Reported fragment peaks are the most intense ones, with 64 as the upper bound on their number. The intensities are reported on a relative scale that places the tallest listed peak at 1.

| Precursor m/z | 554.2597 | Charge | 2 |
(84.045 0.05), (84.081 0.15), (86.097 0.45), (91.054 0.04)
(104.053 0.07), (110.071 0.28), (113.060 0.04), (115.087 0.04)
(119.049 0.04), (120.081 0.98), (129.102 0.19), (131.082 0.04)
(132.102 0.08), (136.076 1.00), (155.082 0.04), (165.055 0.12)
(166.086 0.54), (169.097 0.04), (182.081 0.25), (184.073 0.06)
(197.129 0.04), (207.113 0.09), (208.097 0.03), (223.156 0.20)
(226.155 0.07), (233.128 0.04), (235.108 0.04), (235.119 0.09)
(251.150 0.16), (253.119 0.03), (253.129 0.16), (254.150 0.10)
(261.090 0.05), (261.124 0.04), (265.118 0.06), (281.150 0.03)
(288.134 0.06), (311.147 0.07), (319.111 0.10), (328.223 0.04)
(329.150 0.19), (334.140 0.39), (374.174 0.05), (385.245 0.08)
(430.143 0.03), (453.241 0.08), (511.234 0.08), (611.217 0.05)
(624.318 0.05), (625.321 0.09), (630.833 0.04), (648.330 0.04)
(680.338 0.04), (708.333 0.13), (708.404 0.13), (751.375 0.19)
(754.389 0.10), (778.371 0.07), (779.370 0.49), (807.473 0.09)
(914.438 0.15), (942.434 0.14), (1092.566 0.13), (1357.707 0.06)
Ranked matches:
- MARFMAAYF, probability 0.90
Modifications: none
Chemical formula: C52H74N12O11S2
Monoisotopic mass: 1106.5041 Da
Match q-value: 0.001
From protein: Ciliogenesis and planar polarity effector 1 (CPLANE1, Q9H799)
Measured neutral mass: 1106.505 Da
Fragment matches: imm(M) 104.053, imm(F) 120.081, imm(Y) 136.076, y1 166.086, y2 329.150, a6 680.338, b6 708.333, a7 751.375, b7 779.370, a8 914.438, b8 942.434

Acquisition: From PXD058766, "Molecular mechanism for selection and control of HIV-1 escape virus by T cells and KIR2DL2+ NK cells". Species in the dataset: Homo sapiens and Human immunodeficiency virus 1. Recorded for this sample: strain: CD4.221-C*12:02; material: B lymphoblastoid cells; treatment: HIV-1 NL4-3 PolV472A infection; genotype: virus Pol V472A mutant; time: 3 days post infection; extract: HLA class I peptides (W6/32 immunoprecipitation); fraction: even fraction pool. Prep note: protease digestion skipped. Instrument: Q Exactive HF.